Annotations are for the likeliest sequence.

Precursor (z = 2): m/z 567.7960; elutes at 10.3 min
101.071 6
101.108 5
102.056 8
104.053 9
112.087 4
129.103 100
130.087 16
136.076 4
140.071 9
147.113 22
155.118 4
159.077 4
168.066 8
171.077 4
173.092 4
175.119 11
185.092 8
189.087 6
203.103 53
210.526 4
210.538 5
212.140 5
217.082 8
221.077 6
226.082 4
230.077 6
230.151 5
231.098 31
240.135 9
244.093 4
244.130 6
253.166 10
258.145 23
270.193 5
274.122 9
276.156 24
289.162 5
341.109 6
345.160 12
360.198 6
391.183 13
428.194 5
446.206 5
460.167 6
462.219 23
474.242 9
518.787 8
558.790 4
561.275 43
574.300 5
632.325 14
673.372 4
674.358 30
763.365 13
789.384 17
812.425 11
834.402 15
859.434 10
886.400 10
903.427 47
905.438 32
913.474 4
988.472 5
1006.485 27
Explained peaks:
101.108 a1
102.056 immonium E
104.053 immonium M
129.103 y1-H2O
130.087 y1-NH3
147.113 y1
212.140 b2-H2O
230.151 b2
244.130 int. TAA
258.145 y2-H2O
274.122 int. AAM
276.156 y2
345.160 int. AAMA
391.183 y3
462.219 y4
558.790 precursor-H2O++
574.300 b6
632.325 y6
673.372 b7
763.365 y7
834.402 y8
859.434 b9
905.438 y9
988.472 b10
1006.485 y10
Match: KTAAMAVADEK
Probability correct: 99%
Modified residues: none
Elemental formula: C47H83N13O17S
Theoretical neutral mass: 1133.5751 Da
Matched intensity: 49%
Backbone bonds with an ion: 10 of 10
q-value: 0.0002
Source protein: peptidylprolyl isomerase (LOC116303842, A0A6P8ISL5)
Residues: 91-101
Apparently also in the isolation window: TENDLSNANR/2 at m/z 567.26, with y1 175.119, b2 231.098, y2 289.162, y3 360.198, b4 460.167, y4 474.242, y5 561.275, y6 674.358, y7 789.384, y8 903.427

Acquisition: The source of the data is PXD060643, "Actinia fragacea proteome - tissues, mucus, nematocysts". The sample derives from Actinia fragacea. Sample conditions: extract: SDT buffer protein extract, trypsin digest. The digestion used trypsin. The peptide ions were fragmented by HCD; the mass spectrometer was Q Exactive HF.